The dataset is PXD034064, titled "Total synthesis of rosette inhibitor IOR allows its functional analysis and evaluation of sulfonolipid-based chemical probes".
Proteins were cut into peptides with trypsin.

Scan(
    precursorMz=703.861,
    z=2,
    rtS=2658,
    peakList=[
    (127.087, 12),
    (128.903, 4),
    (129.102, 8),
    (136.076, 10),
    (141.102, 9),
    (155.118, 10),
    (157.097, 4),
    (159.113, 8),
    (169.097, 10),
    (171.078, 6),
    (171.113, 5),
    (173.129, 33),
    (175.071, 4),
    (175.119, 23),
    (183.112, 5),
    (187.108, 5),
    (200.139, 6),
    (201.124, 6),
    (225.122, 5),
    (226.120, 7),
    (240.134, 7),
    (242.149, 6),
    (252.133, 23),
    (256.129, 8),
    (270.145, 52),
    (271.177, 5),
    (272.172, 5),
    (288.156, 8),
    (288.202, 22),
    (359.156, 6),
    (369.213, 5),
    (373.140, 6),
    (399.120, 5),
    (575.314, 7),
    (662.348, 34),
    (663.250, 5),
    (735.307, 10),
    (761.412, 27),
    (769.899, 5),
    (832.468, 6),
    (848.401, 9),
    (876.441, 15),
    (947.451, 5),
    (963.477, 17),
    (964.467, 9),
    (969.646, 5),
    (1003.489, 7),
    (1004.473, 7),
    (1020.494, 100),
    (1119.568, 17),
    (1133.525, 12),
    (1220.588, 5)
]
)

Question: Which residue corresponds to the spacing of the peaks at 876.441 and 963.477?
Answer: That is a gap of 87.036, so it matches serine (S) (residue mass 87.032).

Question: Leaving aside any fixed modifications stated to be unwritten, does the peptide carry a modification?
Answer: Modifications to report: none.

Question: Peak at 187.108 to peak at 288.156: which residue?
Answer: Difference 101.048, in line with threonine (T) (residue mass 101.048).

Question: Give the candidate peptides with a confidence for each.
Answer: VSTVGSDVSSAELR (firm)

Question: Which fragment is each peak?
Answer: 129.102 -> internal VG-CO, 157.097 -> internal VG, 159.113 -> a2, 169.097 -> b2-H2O, 173.129 -> internal TV-CO, 175.071 -> internal SS, 175.119 -> y1, 183.112 -> internal TV-H2O, 187.108 -> b2, 201.124 -> internal TV, 270.145 -> b3-H2O, 271.177 -> y2-NH3, 288.156 -> b3, 288.202 -> y2, 359.156 -> internal VGSD, 369.213 -> b4-H2O, 575.314 -> y5, 662.348 -> y6, 761.412 -> y7, 876.441 -> y8, 963.477 -> y9, 1020.494 -> y10, 1119.568 -> y11